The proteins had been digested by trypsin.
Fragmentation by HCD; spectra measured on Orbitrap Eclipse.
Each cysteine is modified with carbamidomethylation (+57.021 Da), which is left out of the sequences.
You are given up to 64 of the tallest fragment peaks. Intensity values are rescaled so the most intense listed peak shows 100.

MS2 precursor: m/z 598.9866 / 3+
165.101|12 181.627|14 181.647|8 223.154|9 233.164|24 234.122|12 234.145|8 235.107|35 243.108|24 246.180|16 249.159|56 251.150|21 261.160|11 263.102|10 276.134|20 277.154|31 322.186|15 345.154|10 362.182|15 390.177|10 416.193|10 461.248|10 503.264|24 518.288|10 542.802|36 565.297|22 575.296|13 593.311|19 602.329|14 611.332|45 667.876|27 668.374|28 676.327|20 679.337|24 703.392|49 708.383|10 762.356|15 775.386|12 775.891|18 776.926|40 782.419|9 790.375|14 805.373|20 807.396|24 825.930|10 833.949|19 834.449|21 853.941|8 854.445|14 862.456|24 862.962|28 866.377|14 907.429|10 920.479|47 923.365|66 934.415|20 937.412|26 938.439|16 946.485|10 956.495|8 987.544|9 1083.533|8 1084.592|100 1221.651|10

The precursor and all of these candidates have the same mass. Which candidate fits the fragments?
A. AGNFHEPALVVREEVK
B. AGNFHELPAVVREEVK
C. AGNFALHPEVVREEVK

The answer is C, AGNFALHPEVVREEVK. In terms of matched b and y ions, the counts are 8 for A, 8 for B and 14 for C.

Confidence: very strong, 99%
Assigned peaks: y2 +VK = 246.180; y8 = 987.544; y9 +P = 1084.592; y9 2+ = 542.802; y10 +H = 1221.651; y10 2+ = 611.332; y11 2+ +L = 667.876; y12 2+ +A = 703.392; y13 2+ +F = 776.926; y13 3+ = 518.288; y14 2+ +N = 833.949; y15 2+ +G = 862.456; b3 +AGN = 243.108; b4 +F = 390.177; b14 2+ = 775.386; y10-H2O 2+ = 602.329; y15-NH3 2+ = 853.941; a4 = 362.182; prec-NH3 3+ = 593.311; internal ALH = 322.186; y11 2+ 13C = 668.374; b14 2+ 13C = 775.891; y14 2+ 13C = 834.449; y15-NH3 2+ 13C = 854.445; y15 2+ 13C = 862.962
Further peaks fit a co-eluting peptide: LYLQNPAYSK, charge 2, m/z 598.82; its peaks: y2 = 234.145; b2 = 277.154; y5 = 565.297; y6 = 679.337; y7 = 807.396; y8 = 920.479